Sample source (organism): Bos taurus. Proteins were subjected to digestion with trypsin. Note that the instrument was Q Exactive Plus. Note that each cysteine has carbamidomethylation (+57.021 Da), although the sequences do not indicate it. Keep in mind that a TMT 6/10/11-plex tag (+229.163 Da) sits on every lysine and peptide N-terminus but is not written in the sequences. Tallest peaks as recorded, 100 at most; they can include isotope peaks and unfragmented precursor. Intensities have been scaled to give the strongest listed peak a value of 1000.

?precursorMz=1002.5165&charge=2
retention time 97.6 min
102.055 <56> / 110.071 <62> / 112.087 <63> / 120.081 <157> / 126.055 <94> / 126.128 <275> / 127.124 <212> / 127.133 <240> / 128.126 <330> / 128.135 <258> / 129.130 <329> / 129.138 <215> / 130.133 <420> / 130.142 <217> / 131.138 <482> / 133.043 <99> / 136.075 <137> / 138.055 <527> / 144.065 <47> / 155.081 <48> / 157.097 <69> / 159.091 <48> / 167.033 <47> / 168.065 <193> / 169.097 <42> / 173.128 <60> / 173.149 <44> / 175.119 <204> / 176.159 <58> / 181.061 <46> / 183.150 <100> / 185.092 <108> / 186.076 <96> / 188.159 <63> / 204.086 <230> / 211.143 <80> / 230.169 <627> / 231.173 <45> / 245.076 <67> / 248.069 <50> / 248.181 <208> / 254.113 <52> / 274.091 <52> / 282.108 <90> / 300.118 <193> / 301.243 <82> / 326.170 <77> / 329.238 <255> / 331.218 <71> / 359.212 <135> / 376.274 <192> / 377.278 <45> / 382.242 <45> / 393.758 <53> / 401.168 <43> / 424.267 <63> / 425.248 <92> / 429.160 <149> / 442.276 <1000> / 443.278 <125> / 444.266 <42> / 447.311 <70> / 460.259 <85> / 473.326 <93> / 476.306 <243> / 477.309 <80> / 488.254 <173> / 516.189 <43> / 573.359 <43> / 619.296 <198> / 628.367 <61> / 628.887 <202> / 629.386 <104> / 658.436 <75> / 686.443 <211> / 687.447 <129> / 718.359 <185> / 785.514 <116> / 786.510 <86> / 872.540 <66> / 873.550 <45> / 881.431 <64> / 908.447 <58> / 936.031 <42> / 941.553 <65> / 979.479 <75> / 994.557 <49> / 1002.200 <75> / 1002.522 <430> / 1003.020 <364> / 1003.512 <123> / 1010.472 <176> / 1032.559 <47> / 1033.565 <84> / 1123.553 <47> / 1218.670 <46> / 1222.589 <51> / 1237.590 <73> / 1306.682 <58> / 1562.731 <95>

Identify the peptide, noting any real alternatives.
- EEMVYELNPLDPLGR | 99%

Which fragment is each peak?
102.055 -> imm(E) | 112.087 -> imm(R-17) | 126.128 -> reporter ion | 127.124 -> reporter ion | 127.133 -> reporter ion | 128.126 -> reporter ion | 128.135 -> reporter ion | 129.130 -> reporter ion | 129.138 -> reporter ion | 130.133 -> reporter ion | 130.142 -> reporter ion | 131.138 -> reporter ion | 136.075 -> imm(Y) | 175.119 -> y1 | 230.169 -> tag ion | 231.173 -> tag ion 13C | 326.170 -> internal PLD | 331.218 -> a1 | 359.212 -> b1 | 424.267 -> y4-18 | 425.248 -> y4-17 | 442.276 -> y4 | 443.278 -> y4 13C | 460.259 -> a2 | 488.254 -> b2 | 619.296 -> b3 | 718.359 -> b4 | 881.431 -> b5 | 994.557 -> y9 | 1002.522 -> parent^2+ | 1003.020 -> parent^2+ 13C | 1010.472 -> b6 | 1123.553 -> b7 | 1237.590 -> b8 | 1562.731 -> b11

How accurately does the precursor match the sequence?
Since the calculated m/z is 1002.5191, the error works out to -2.6 ppm.